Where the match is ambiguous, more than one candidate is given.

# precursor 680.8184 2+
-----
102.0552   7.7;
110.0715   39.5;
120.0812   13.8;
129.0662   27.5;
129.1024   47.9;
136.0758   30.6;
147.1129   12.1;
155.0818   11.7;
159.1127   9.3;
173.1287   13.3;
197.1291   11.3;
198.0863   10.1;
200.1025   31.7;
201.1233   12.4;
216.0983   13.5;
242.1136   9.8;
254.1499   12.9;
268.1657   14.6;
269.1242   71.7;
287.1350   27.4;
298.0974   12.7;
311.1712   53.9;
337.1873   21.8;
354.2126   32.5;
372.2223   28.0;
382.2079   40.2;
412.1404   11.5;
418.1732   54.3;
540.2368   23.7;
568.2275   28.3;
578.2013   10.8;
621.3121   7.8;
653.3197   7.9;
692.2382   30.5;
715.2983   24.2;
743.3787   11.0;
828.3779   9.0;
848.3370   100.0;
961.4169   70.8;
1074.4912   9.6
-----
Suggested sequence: AGASIIGVNC[+57.0215]HFD
Reliability: confident, 99%
Elemental formula: C58H89N17O19S
Calculated monoisotopic mass: 1359.6241 Da
Error: -1.4 ppm
Precursor neutral mass: 1359.622 Da
Cleavage: one end was not made by the enzyme
Residues the ladder does not order: A1-G2, G7-V8, H11-D13
Assignments: 848.3370 (y7+), 269.1242 (b4-H2O+), 961.4169 (y8+), 418.1732 (y3+), 382.2079 (b5-H2O+), 110.0715 (imm H), 200.1025 (b3+), 692.2382 (y5+), 129.0662 (b2+), 287.1350 (b4+), 120.0812 (imm F), 216.0983 (GAS internal), 173.1287 (SI-CO internal), 298.0974 (C[+57.0215]H internal), 201.1233 (SI internal), 412.1404 (NC[+57.0215]H internal), 578.2013 (y4+), 198.0863 (GAS-H2O internal), 1074.4912 (y9+)

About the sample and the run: The sample derives from Homo sapiens. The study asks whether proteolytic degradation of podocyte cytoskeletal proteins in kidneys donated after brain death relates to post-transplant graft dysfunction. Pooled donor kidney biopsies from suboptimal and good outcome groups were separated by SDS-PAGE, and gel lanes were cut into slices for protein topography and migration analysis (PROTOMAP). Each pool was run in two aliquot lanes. Sample details: run type: fraction series; material: kidney cortex biopsy, pooled; fraction: gel slice 14. Digest: trypsin. Tandem mass spectra were obtained on Q Exactive HF.